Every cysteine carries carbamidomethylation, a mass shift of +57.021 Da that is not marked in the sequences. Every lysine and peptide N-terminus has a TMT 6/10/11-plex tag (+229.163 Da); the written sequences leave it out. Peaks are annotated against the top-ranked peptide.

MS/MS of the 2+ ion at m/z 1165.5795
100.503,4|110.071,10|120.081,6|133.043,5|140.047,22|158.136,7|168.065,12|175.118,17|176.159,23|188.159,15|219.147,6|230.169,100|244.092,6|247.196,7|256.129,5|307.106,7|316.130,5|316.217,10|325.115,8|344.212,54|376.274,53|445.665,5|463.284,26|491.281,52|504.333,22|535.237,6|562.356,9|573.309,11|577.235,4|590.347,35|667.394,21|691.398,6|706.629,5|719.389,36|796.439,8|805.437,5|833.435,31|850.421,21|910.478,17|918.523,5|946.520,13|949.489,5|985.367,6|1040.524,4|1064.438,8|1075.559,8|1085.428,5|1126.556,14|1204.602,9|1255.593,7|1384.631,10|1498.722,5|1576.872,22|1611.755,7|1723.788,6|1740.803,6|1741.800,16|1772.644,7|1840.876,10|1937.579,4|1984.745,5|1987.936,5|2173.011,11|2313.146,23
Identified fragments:
376.274: y1 +K
504.333: y2 +Q
667.394: y3 +Y
796.439: y4 +E
910.478: y5 +N
1126.556: y7 +SE
1255.593: y8 +E
1384.631: y9 +E
1611.755: y11 +NI
1740.803: y12 +Q[Deamidated]
344.212: b1 +N
491.281: b2 +F
590.347: b3 +V
719.389: b4 +Q[Deamidated]
833.435: b5 +N
946.520: b6 +I
1075.559: b7 +E
1204.602: b8 +E
1723.788: y12-NH3
316.217: a1
463.284: a2
562.356: a3
691.398: a4
805.437: a5
918.523: a6
244.092: internal Q[Deamidated]N
120.081: immonium F
230.169: whole tag
Best hit: NFVQ[Deamidated]NIEESENEYQK
Chance of being right: 0.99
Formula: C96[13C]8H158N22[15N]2O36 | Precursor mass error: -1.5 ppm | Explained intensity: 63% | Cleavages seen: 13 of 14 | Order not shown by the fragments: S9-E10

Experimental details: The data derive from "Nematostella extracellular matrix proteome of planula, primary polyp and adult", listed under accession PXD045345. The biological material was derived from Nematostella vectensis. The protein sample was treated with trypsin for digestion. MS/MS acquired on Q Exactive.